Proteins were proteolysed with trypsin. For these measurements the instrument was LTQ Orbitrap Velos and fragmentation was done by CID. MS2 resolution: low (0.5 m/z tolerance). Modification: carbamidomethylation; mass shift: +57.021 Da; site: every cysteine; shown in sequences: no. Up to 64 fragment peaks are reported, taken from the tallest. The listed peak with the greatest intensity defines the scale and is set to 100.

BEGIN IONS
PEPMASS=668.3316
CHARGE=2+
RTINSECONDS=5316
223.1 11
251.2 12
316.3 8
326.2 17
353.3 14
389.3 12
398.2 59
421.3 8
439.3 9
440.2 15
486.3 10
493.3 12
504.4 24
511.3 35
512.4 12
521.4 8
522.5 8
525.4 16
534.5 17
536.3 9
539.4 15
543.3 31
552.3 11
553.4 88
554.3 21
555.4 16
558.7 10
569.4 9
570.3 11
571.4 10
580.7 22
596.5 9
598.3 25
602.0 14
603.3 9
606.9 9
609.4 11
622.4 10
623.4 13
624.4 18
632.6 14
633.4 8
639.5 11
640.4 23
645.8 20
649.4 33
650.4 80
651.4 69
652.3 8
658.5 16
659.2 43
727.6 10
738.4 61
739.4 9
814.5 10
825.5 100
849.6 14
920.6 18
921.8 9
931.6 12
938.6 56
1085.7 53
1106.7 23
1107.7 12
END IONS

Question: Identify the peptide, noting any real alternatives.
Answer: SYFLSSFDTLR (very high, 99%)

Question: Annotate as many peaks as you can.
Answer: 223.1 (a2), 251.2 (b2), 389.3 (y3), 398.2 (b3), 486.3 (y4-H2O), 493.3 (b4-H2O), 504.4 (y4), 511.3 (b4), 512.4 (b4 isotope), 543.3 (y9 2+), 598.3 (b5), 659.2 (prec-H2O 2+), 738.4 (y6), 739.4 (y6 isotope), 814.5 (b7-H2O), 825.5 (y7), 920.6 (y8-H2O), 938.6 (y8), 1085.7 (y9)

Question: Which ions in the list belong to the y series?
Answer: y3, y4, y6, y7, y8 and y9.